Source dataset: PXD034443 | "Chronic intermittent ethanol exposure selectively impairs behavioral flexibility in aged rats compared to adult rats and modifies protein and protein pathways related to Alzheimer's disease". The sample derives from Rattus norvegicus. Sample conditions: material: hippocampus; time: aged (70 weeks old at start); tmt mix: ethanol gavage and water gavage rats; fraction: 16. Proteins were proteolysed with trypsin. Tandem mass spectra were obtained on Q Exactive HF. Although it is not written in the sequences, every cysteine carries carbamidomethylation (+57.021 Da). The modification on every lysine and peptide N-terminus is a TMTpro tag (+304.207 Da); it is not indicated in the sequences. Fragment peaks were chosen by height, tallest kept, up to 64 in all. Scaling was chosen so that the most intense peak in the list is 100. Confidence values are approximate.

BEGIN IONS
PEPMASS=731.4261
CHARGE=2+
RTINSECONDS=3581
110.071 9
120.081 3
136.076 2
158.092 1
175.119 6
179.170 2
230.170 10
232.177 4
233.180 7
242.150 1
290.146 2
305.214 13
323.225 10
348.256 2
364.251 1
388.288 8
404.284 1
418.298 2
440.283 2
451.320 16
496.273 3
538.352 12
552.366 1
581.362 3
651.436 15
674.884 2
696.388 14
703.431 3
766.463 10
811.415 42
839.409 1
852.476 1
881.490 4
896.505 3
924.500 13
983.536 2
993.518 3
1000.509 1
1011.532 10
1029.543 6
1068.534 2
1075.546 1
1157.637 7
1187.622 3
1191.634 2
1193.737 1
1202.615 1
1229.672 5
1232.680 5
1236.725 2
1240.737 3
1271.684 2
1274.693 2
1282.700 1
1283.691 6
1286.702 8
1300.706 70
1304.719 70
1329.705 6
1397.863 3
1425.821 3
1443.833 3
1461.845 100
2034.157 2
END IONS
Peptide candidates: {"IDYDLSK": 0.55, "IDYDSLK": 0.10, "IYDDSLK": 0.05, "none of these": 0.30}
Two adjacent residues could be the other way round.
Precursor neutral mass: 1460.838 Da
Identified fragments for the leading candidate: 136.076 immonium Y, 305.214 whole tag, 418.298 b1, 451.320 y1, 538.352 y2, 651.436 y3, 696.388 b3, 766.463 y4, 811.415 b4, 896.505 a5, 924.500 b5, 983.536 a6, 993.518 b6-H2O, 1011.532 b6, 1461.845 prec